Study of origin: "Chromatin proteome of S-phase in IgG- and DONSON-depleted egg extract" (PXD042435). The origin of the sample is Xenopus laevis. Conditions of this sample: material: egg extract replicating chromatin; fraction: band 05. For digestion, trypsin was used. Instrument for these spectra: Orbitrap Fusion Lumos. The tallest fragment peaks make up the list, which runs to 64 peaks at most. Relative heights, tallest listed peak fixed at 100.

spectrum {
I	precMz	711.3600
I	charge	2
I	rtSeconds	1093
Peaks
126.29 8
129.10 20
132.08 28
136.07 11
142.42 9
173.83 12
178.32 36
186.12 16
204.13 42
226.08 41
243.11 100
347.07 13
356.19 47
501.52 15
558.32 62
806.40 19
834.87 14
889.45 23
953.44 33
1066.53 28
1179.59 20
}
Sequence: NQLLM[Oxidation]M[Oxidation]TPGSIGK
Match probability: 99%
Modifications: oxidation on M5 and oxidation on M6 | Error: +0.0 ppm | Matched intensity: 68% | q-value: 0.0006 | Neutral mass: 1420.705 Da | Order not fixed by the main ion series: N1-Q2, M6-T7, P8-I11, G12-K13
Labelled peaks:
129.10 y1-H2O
186.12 y2-H2O
204.13 y2
226.08 b2-NH3
243.11 b2
356.19 b3
558.32 y6
806.40 y8
953.44 y9
1066.53 y10